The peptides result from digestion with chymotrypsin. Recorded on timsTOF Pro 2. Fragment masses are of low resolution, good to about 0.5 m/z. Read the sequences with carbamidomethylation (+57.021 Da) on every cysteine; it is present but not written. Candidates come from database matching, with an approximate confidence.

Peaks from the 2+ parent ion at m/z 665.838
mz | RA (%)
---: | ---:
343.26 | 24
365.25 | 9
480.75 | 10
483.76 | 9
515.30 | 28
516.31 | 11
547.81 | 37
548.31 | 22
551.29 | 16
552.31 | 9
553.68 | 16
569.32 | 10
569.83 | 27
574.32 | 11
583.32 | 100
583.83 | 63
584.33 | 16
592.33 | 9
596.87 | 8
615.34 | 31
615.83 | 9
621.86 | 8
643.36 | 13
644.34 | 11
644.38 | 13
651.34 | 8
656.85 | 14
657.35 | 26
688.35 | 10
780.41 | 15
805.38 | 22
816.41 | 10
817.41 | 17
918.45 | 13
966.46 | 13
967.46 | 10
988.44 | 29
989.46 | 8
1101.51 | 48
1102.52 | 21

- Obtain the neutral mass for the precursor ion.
  With 1.00728 as the proton mass, (m/z − 1.00728) × 2 = 1329.661 Da.

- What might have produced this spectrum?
  TKLGDQHADKAF (confidence 0.99)

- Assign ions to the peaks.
  m/z 343.26: b3
m/z 365.25: y3
m/z 483.76: b9++
m/z 515.30: b5
m/z 516.31: b5 iso1
m/z 547.81: b10++
m/z 551.29: y5
m/z 583.32: b11++
m/z 615.34: y11++
m/z 643.36: b6
m/z 656.85: prec-H2O++
m/z 688.35: y6
m/z 780.41: b7
m/z 816.41: y7
m/z 966.46: b9
m/z 967.46: b9 iso1
m/z 988.44: y9
m/z 989.46: y9 iso1
m/z 1101.51: y10
m/z 1102.52: y10 iso1

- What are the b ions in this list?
  b3, b5, b6, b7, b9, b10 and b11.

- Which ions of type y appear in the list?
  y3, y5, y6, y7, y9, y10 and y11.

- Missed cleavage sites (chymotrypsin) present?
  1 altogether: after L3.

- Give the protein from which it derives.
  Amphiphysin (AMPH, P49418), residues 232 to 243.